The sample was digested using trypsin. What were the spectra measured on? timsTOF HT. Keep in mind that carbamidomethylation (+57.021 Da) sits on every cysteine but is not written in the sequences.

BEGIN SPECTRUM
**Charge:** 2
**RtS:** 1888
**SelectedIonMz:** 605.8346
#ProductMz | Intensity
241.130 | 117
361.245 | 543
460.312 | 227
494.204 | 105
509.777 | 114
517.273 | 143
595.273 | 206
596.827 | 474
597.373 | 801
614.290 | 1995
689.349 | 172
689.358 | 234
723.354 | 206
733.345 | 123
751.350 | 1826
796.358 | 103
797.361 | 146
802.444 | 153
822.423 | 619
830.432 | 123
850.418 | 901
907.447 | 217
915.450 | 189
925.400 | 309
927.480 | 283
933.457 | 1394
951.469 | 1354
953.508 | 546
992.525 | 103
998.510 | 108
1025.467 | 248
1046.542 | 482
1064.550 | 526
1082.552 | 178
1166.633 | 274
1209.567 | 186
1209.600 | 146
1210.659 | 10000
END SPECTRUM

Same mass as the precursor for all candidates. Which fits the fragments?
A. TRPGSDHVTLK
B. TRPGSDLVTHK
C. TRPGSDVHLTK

A, that is, TRPGSDHVTLK.

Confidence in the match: almost certain, 99%
Peak labels:
  1210.66 precursor
  614.29 b6
  751.35 b7
  933.46 b9-H2O
  951.47 b9
  850.42 b8
  597.37 y5
  822.42 a8
  953.51 y9
  361.25 y3
  1064.55 b10
  1046.54 b10-H2O
  596.83 precursor-H2O^2+
  460.31 y4
  723.35 a7
  733.35 b7-H2O
  241.13 b2-NH3
  494.20 internal PGSDH